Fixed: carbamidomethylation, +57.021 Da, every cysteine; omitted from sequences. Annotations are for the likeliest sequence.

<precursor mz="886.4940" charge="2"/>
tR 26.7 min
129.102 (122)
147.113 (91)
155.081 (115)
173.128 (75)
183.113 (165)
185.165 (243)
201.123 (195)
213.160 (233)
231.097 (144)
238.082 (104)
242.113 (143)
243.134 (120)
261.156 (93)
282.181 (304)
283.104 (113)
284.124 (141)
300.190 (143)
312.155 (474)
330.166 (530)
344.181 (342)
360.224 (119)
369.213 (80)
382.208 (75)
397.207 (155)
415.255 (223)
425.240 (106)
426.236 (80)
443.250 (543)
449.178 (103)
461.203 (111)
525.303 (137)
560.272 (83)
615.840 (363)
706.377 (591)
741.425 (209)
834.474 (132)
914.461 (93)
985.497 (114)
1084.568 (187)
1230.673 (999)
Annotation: 147.113 = y1 +K; 706.377 = y6; 834.474 = y7 +K; 1230.673 = y11; 615.840 = y11^2; 201.123 = b2 +VT; 330.166 = b3 +E; 443.250 = b4 +L; 129.102 = y1-H2O; 300.190 = y3-NH3; 183.113 = b2-H2O; 312.155 = b3-H2O; 425.240 = b4-H2O; 173.128 = a2; 415.255 = a4; 155.081 = int(PG); 185.165 = int(LV-CO); 213.160 = int(LV); 231.097 = int(TE); 243.134 = int(EL); 284.124 = int(PGE); 344.181 = int(TEL); 397.207 = int(PGEI); 461.203 = int(PYEA); 525.303 = int(PGEIK); 560.272 = int(PYEAV)
Leading candidate: VTELVPGEIKPYEAVK (strong)
Mods: none
Formula: C82H134N18O25
Precursor error: -1.9 ppm
Order taken from the database: V1-T2, P6-I9, P11-V15

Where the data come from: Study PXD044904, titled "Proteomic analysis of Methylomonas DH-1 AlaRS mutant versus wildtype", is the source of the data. Sample: Methylomonas sp. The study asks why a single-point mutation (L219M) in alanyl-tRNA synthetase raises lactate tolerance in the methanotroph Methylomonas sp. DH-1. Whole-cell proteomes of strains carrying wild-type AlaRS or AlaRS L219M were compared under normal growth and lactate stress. Conditions of this sample: strain: DH-1; material: cells; medium: nitrate mineral salts medium with 20% methane. Enzymatic digestion was performed using trypsin. Instrument used: Q Exactive Plus. Fragmentation used: HCD.